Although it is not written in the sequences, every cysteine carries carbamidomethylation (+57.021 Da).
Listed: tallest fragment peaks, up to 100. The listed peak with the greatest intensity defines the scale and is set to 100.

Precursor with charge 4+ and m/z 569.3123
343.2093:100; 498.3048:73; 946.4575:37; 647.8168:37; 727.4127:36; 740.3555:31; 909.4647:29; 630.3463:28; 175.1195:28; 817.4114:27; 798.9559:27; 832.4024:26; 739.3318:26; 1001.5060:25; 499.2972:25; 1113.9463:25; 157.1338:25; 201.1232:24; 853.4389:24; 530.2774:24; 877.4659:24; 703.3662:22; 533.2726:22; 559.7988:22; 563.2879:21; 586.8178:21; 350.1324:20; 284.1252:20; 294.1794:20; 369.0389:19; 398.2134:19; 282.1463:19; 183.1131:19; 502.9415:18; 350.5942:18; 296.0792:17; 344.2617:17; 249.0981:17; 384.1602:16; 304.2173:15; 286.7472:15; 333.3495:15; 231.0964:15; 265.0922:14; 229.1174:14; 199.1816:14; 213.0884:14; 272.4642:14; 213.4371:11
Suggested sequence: RIVEAFGTEVLLENGDIDRK (confidence 90%)
Mods: none | Calculated monoisotopic mass: 2273.2016 Da | Precursor error: +8.1 ppm | Share of listed intensity explained: 19% | Bond coverage: 7 of 19 | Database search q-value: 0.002 | Taxon: Mus musculus | Measured neutral mass: 2273.220 Da | Residues the ladder does not order: R1-E4, F6-V10, G15-K20
Fragment ions: b4 at 498.30 | y8 at 946.46 | y7 at 817.41 | y15^2+ at 853.44 | y9^2+ at 530.28 | y6 at 703.37 | y10^2+ at 586.82

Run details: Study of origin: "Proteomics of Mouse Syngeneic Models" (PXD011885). Sampled organism(s): Mus musculus. Conditions of this sample: strain: RENCA; tumor type: renal cancer; extract: membrane-enriched fraction. The proteins were cleaved with trypsin. Mass spectrometer Q Exactive, fragmentation HCD.